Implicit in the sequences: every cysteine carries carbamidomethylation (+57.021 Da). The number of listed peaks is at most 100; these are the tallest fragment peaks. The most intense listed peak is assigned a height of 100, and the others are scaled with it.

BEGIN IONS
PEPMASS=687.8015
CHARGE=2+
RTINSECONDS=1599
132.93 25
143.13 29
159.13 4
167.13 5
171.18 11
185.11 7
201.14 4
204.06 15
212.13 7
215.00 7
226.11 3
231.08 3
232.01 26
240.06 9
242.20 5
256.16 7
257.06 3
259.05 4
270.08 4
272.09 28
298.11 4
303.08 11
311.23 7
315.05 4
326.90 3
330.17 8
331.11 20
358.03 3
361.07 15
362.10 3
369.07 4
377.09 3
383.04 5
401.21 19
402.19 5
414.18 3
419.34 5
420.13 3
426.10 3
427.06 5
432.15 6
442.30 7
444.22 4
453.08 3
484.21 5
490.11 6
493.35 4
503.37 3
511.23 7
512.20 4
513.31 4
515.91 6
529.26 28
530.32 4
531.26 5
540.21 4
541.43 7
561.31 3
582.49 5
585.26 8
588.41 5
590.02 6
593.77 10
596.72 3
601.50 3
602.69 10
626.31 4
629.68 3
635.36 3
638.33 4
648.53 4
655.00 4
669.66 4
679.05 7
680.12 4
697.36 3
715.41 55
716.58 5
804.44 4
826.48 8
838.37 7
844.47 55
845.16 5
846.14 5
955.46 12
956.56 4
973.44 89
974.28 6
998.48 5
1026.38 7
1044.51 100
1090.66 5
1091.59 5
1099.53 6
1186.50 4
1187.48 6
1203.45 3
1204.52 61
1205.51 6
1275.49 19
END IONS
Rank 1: VACAEEWQESR(+10)
ID confidence: 0.99
Modified residues: a heavy SILAC label on R11; Elemental formula: C50[13C]6H85N13[15N]4O21S; Mass error: -1.8 ppm; Observed mass: 1373.588 Da; Order not fixed by the main ion series: none
Assignments:
| m/z | ion |
|---|---|
| 1044.51 | y8 |
| 973.44 | y7 |
| 1204.52 | y9 |
| 715.41 | y5 |
| 844.47 | y6 |
| 143.13 | a2 |
| 272.09 | y2 |
| 529.26 | y4 |
| 331.11 | b3 |
| 401.21 | y3 |
| 1275.49 | y10 |
| 955.46 | y7-H2O |
| 303.08 | a3 |
| 171.18 | b2 |
| 602.69 | y9 2+ |
| 593.77 | y9-H2O 2+ |
| 826.48 | y6-H2O |
| 1026.38 | y8-H2O |
| 511.23 | y4-H2O |
| 185.11 | y1 |
| 1187.48 | y9-NH3 |
| 1205.51 | y9 iso1 |
| 531.26 | b5 |
| 716.58 | y5 iso1 |
| 167.13 | y1-H2O |
| 513.31 | b5-H2O |
| 1186.50 | y9-H2O |
| 530.32 | y4 iso1 |
| 956.56 | y7-H2O iso1 |
| 159.13 | Imm-W |
| 697.36 | y5-H2O |

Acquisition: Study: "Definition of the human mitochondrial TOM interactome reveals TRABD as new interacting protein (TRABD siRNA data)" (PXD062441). Species sampled: Homo sapiens. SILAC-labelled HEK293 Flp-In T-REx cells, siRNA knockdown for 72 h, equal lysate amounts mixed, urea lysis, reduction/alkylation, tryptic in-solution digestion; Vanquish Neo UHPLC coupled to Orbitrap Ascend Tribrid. Sample details: strain: HEK293 Flp-In T-REx; material: whole cell lysate; medium: SILAC DMEM high glucose with 10% dialyzed FBS; time: 72 h after siRNA transfection; silac mix: TRABD siRNA versus non-targeting siRNA. Protease for the digest: trypsin. The peptide ions were fragmented by HCD; the mass spectrometer was Orbitrap Ascend. Fragment masses are of low resolution, good to about 0.5 m/z.